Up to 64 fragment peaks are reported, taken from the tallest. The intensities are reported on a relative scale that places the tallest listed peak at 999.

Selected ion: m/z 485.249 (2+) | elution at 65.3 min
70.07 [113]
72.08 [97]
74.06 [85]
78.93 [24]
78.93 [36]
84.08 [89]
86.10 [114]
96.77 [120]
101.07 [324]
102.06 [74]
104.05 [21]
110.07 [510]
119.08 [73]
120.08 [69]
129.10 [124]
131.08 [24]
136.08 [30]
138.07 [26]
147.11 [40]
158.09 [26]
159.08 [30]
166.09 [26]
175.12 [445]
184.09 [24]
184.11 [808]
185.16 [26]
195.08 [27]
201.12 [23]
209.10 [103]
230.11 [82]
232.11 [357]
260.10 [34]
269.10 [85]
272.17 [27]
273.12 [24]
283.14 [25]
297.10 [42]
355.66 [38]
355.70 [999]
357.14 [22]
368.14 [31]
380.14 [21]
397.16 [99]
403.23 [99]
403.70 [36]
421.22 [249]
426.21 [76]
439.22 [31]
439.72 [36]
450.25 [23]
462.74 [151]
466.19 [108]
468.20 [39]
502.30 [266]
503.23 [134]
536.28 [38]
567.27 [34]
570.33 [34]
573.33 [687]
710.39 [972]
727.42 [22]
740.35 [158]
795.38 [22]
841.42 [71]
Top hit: (cam)-AMHAVIDR (moderate, 80%)
Explained peaks:
immonium V: 72.08
immonium L/I: 86.10
a1: 101.07
immonium M: 104.05
immonium H: 110.07
y1-NH3: 158.09
y1: 175.12
int(HA): 209.10
a2: 232.11
b2: 260.10
int(MH): 269.10
y2-NH3: 273.12
y6++: 355.70
b3: 397.16
y3: 403.23
y7++: 421.22
b4: 468.20
y4: 502.30
b5: 567.27
y5: 573.33
y6: 710.39
b7: 795.38
y7: 841.42

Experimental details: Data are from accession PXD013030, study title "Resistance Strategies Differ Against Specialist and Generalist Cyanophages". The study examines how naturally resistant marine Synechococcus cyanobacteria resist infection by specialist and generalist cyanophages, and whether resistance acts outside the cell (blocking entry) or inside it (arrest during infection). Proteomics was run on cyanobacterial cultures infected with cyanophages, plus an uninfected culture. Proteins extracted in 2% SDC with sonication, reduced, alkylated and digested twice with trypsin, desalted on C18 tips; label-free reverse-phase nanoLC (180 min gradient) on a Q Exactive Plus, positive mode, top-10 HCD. Sample details: organism: Synechococcus; treatment: cyanophage infection. Proteins were proteolysed with trypsin. Peptides were fragmented with HCD.